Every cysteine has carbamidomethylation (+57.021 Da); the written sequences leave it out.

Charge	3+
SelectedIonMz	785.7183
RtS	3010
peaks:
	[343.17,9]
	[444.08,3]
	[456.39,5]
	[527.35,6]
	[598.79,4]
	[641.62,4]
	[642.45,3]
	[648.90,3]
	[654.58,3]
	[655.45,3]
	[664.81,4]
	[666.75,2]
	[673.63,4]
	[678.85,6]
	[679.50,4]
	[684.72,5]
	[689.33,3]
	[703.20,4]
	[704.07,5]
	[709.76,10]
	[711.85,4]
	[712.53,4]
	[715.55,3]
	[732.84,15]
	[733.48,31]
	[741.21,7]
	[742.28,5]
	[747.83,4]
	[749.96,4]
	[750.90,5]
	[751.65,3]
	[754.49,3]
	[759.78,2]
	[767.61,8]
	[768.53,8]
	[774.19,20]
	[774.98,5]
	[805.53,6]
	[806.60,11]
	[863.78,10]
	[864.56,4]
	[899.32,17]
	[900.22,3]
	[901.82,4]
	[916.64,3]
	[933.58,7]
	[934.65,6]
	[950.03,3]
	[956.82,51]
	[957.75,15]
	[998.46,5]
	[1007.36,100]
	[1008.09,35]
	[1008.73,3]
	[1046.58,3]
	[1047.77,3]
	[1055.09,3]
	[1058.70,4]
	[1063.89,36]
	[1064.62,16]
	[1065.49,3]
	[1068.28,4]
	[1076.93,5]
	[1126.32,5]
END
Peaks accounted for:
527.35 y5
805.53 y7
933.58 y8
1046.58 y9
648.90 y11++
741.21 y13++
806.60 y14++
863.78 y15++
899.32 y16++
956.82 y17++
1007.36 y18++
1063.89 y19++
709.76 y19+++
343.17 b3
655.45 b12++
1008.09 b18++
934.65 y8 iso1
Sequence: NDLTDANMLAHLLQYDSVHGK (prob. 99%)
Modified residues: none
Formula: C101H159N29O34S
Calculated mass: 2354.1325 Da
Intensity explained: 55%
Cleavages seen: 13 of 20
Observed mass: 2354.133 Da
Peptide ends: one end was not made by the enzyme

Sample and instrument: Derived from Bacillus subtilis subsp. subtilis str. 168. The sample: strain: 168 trp+; material: cells (intracellular proteins); extract: Lys-C digest; method: LTQ Orbitrap Elite, CID. Ions fragmented via CID. Fragments were measured at unit resolution, so match them within 0.5 m/z.